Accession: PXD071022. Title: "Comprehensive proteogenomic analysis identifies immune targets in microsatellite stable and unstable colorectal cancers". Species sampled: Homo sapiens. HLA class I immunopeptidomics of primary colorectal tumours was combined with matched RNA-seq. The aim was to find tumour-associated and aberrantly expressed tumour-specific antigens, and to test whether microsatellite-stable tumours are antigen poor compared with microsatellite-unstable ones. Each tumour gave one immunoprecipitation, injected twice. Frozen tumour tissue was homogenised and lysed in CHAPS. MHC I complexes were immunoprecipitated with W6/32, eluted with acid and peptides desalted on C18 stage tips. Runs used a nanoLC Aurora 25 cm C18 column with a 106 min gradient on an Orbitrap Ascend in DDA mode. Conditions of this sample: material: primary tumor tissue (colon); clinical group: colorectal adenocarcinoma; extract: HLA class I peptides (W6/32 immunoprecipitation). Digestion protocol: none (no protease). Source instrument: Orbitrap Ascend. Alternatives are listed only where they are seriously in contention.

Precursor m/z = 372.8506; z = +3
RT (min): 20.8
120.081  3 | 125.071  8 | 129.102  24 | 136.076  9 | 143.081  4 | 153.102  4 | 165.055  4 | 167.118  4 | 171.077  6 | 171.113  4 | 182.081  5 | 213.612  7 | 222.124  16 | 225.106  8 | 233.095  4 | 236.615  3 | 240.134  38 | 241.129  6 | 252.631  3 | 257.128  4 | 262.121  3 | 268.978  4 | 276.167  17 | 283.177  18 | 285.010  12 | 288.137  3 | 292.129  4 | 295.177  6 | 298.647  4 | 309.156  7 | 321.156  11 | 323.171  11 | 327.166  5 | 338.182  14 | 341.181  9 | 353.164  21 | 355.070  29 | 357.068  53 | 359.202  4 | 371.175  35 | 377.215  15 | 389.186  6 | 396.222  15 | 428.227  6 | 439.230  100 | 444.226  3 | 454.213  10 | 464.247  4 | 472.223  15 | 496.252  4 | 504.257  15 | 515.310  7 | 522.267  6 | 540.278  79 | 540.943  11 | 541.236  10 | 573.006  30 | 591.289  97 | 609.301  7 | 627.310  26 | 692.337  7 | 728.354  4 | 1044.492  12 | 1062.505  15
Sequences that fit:
  EKMTSTTRY [0.99]
Mods: none
Chemical formula: C46H77N13O17S
Theoretical neutral mass: 1115.5281 Da
Error: +1.7 ppm
Explained intensity: 39%
Bond coverage: 6 of 8
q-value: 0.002
Protein: Pre-mRNA-processing factor 40 homolog A (PRPF40A, O75400)
Residues: 475-483
Protein's organism: Homo sapiens
Measured neutral mass: 1115.530 Da
Order not fixed by the main ion series: E1-M3
Labelled peaks:
m/z 182.081: y1
m/z 338.182: y2
m/z 439.230: y3
m/z 540.278: y4
m/z 627.310: y5
m/z 728.354: y6
m/z 389.186: b3
m/z 321.156: y2-NH3
m/z 522.267: y4-H2O
m/z 609.301: y5-H2O
m/z 240.134: b2-H2O
m/z 371.175: b3-H2O
m/z 472.223: b4-H2O
m/z 236.615: b4-H2O 2+
m/z 359.202: int TTR
m/z 136.076: imm Y